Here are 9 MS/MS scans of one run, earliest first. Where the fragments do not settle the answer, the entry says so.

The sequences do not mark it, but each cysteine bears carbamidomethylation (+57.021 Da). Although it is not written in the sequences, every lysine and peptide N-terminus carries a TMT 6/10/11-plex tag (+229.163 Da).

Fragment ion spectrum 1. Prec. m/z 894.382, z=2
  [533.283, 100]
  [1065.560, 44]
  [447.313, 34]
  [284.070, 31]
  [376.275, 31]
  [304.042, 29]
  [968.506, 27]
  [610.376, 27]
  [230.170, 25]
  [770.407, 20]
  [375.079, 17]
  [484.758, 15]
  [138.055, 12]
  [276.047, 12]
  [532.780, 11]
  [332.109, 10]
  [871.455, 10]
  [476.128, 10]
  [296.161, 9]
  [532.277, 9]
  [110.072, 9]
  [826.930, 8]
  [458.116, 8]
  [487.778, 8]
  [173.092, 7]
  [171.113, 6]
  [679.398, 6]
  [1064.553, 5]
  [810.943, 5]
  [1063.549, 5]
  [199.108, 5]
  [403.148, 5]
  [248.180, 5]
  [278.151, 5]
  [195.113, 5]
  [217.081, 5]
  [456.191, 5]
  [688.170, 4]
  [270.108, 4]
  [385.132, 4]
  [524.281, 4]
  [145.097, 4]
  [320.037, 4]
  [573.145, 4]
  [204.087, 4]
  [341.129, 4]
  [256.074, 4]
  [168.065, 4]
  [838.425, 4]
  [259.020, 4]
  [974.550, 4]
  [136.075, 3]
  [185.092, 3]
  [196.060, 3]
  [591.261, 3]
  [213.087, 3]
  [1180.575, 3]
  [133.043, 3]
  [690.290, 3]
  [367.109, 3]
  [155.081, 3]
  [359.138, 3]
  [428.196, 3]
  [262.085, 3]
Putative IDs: not identified

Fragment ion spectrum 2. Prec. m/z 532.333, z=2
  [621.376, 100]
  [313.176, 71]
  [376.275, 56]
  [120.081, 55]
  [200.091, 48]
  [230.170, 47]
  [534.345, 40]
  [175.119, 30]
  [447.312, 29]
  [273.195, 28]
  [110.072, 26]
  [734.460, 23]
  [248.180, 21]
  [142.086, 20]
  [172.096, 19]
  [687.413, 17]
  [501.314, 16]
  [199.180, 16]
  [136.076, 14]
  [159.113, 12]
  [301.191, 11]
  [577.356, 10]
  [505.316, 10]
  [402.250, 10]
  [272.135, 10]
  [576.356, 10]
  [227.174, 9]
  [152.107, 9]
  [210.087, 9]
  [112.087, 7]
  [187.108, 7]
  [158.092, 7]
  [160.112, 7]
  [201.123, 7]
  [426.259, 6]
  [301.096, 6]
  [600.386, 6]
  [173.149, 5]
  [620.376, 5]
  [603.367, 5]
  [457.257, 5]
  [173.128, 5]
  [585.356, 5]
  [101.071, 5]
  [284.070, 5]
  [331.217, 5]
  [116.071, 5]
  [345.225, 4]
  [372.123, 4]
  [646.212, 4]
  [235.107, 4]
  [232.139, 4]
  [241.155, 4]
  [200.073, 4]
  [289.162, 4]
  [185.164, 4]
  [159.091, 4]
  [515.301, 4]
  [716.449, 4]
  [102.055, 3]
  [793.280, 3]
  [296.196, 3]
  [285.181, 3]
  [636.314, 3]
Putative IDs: none found

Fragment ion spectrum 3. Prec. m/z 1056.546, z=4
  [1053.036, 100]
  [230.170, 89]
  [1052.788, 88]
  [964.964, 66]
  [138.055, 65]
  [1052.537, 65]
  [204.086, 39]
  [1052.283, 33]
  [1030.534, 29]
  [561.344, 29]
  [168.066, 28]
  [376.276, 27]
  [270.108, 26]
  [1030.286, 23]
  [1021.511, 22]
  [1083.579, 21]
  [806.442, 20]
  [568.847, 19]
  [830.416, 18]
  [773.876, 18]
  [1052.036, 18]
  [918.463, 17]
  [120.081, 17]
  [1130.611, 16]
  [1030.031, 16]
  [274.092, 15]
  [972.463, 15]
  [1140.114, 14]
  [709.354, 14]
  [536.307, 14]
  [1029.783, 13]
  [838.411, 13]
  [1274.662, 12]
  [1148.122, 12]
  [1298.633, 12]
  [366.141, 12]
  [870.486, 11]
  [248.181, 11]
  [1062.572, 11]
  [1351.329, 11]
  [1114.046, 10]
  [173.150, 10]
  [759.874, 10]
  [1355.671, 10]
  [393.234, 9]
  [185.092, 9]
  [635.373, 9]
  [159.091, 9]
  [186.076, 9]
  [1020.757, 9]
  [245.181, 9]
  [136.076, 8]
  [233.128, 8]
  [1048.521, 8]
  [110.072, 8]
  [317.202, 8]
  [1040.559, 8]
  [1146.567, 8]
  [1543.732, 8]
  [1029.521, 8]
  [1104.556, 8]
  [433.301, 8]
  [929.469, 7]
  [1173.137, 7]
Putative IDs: no reliable match

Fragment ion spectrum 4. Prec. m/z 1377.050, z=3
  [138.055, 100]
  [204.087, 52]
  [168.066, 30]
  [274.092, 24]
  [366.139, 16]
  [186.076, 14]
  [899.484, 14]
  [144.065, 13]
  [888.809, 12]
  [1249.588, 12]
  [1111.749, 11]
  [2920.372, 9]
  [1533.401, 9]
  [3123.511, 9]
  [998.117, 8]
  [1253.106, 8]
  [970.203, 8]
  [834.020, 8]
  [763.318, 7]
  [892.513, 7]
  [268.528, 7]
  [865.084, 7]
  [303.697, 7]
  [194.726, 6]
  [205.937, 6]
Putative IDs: none found

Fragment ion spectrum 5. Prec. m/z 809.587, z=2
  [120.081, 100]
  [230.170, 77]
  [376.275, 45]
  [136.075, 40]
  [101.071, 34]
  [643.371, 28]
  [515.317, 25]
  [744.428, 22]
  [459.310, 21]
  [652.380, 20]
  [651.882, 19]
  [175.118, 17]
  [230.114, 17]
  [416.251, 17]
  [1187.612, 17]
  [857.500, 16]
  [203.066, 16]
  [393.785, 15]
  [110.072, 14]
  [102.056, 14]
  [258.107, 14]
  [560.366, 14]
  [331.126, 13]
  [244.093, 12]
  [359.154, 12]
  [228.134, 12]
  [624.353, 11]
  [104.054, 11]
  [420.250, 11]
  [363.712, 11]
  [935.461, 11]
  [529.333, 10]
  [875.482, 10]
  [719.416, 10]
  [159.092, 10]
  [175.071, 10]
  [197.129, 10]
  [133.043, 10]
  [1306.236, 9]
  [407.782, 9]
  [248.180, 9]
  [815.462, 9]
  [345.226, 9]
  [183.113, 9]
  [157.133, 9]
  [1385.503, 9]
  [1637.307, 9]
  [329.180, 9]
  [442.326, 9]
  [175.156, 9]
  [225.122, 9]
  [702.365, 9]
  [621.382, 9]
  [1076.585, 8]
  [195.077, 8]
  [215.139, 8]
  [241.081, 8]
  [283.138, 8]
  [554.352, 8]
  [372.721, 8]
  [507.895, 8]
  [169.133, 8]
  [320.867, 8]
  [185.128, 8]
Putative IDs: unassigned

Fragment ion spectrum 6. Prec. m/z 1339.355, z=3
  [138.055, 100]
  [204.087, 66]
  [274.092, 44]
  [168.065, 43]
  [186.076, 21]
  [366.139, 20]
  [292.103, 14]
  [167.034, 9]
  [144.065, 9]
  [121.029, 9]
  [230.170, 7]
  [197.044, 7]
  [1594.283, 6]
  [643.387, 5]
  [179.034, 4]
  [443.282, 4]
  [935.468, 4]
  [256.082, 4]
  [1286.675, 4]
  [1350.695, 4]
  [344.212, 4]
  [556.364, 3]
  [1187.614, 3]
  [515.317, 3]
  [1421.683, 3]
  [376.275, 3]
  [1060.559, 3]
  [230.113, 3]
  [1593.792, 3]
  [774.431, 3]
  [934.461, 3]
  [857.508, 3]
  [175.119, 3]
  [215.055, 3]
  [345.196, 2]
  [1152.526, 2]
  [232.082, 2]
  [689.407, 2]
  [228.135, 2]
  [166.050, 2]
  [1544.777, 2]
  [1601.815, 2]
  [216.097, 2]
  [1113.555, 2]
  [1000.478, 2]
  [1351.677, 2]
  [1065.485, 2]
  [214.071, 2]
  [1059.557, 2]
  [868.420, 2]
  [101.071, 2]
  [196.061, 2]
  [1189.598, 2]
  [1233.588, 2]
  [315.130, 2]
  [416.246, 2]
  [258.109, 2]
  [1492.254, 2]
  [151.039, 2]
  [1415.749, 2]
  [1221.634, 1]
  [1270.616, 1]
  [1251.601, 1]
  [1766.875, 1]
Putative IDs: no reliable match

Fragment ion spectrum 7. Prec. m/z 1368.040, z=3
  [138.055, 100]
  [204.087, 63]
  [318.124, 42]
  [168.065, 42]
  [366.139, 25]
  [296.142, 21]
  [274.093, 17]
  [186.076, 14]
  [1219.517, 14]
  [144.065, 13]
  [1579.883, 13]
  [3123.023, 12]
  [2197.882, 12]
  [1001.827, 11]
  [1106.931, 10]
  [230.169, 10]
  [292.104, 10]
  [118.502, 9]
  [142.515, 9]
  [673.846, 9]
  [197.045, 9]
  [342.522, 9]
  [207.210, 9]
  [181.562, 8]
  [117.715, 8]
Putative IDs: no reliable match

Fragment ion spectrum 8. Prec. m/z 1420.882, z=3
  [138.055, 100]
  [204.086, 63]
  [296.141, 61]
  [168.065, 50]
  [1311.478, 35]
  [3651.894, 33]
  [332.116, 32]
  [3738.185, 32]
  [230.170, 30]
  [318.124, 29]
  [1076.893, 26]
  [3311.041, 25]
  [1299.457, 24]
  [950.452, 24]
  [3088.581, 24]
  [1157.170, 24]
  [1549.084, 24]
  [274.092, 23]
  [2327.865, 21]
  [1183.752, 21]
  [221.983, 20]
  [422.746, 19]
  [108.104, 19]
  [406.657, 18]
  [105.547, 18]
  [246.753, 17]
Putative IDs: none found

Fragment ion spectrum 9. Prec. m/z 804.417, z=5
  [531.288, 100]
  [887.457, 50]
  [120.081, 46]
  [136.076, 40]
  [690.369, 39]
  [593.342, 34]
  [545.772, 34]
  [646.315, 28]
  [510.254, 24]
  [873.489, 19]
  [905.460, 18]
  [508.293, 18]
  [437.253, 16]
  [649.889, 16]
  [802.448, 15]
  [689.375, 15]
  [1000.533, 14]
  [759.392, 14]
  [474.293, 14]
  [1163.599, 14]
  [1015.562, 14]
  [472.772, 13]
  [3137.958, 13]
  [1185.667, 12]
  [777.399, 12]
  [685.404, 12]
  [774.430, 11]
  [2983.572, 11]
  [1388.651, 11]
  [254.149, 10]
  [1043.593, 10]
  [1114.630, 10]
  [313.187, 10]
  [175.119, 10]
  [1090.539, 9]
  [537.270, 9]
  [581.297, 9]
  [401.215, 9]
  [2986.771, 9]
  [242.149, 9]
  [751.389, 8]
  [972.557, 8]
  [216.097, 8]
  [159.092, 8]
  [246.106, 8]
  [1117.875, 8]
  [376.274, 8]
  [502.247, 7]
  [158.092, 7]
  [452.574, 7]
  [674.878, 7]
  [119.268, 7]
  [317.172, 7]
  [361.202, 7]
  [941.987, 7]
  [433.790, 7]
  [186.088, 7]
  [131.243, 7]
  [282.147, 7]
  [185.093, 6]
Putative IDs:
1) MLSESQNAASGTILSPTTLFGTLASFYLGALDPTASR, probability 90%
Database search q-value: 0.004
Annotated peaks:
- Imm-F, 120.081
- Imm-Y, 136.076
- y1-NH3, 158.092
- y1, 175.119
- int SP, 185.093
- int NA, 186.088
- int SQ, 216.097
- int LGA, 242.149
- int SGT, 246.106
- b2, 474.293
- y5, 531.288
- y6, 646.315
- b4, 690.369
- y7, 759.392
- b5, 777.399
- y9, 887.457
- b6, 905.460
- y10, 1000.533
- b8, 1090.539
- y11, 1163.599

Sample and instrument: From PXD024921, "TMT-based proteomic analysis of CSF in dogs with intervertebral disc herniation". Biological source: Canis lupus familiaris. Recorded for this sample: material: cerebrospinal fluid; multiplexed groups: intervertebral disc herniation and healthy control, with pooled internal standard. Protease used: trypsin. Instrument: Q Exactive Plus.